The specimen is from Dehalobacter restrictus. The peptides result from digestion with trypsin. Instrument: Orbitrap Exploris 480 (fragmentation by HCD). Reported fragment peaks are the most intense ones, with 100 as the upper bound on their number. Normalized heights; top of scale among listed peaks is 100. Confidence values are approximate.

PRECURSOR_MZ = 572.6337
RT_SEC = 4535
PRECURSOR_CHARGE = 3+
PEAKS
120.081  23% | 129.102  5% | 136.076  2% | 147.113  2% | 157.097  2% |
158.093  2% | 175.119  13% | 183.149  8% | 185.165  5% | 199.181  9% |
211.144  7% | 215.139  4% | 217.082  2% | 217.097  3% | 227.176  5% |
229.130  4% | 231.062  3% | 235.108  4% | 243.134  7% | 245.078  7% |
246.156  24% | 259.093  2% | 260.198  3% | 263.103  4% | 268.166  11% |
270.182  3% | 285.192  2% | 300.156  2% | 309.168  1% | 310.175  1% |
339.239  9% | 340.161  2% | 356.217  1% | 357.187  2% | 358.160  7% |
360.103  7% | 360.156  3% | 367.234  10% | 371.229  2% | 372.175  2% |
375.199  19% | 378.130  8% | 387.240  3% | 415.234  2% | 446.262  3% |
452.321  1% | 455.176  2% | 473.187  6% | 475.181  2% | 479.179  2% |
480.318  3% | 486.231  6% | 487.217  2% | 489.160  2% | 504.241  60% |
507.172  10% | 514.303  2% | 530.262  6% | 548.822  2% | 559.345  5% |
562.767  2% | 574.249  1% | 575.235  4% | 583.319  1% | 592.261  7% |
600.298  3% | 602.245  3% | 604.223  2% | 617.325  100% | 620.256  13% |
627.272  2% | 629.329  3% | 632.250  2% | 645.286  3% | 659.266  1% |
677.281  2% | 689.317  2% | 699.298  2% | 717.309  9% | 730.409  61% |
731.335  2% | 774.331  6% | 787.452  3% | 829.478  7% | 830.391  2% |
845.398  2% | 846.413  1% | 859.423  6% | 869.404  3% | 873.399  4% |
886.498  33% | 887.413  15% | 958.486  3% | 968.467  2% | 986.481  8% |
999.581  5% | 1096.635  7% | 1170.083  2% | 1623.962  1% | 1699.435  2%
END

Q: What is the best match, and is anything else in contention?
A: FDDELPLGVILEEAR (prob. 0.99)

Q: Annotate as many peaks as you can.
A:
- imm F, 120.081
- internal GV-CO, 129.102
- internal GV, 157.097
- y1-NH3, 158.093
- y1, 175.119
- internal LP-CO, 183.149
- internal IL-CO, 199.181
- internal LP, 211.144
- internal EL-CO, 215.139
- internal DE-CO, 217.082
- internal IL, 227.176
- y2-NH3, 229.130
- internal DD, 231.062
- a2, 235.108
- internal EL, 243.134
- internal DE, 245.078
- y2, 246.156
- internal EE, 259.093
- b2, 263.103
- internal PLG, 268.166
- internal LGV, 270.182
- y5²⁺, 309.168
- internal ILE, 356.217
- y3-H2O, 357.187
- internal DEL, 358.160
- internal DDE, 360.103
- internal PLGV, 367.234
- internal LEE, 372.175
- y3, 375.199
- b3, 378.130
- internal DDEL, 473.187
- a4, 479.179
- internal PLGVI, 480.318
- y4-H2O, 486.231
- y4-NH3, 487.217
- b4-H2O, 489.160
- y4, 504.241
- b4, 507.172
- y10²⁺, 548.822
- a5, 592.261
- y5-NH3, 600.298
- b5-H2O, 602.245
- y5, 617.325
- b5, 620.256
- a6, 689.317
- b6-H2O, 699.298
- b6, 717.309
- y6, 730.409
- y7, 829.478
- b7, 830.391
- a8, 859.423
- b8-H2O, 869.404
- y8, 886.498
- b8, 887.413
- a9, 958.486
- b9-H2O, 968.467
- b9, 986.481
- y9, 999.581
- y10, 1096.635

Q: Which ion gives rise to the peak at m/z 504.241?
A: The peak at m/z 504.241 comes from y4, that is, the last 4 residues (EEAR), charge 1+.

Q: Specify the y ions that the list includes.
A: y1, y2, y3, y4, y5, y6, y7, y8, y9 and y10.

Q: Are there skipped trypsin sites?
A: It has none.

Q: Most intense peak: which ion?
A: The ion at m/z 617.325 is y5, corresponding to the last 5 residues (LEEAR), charge 1+.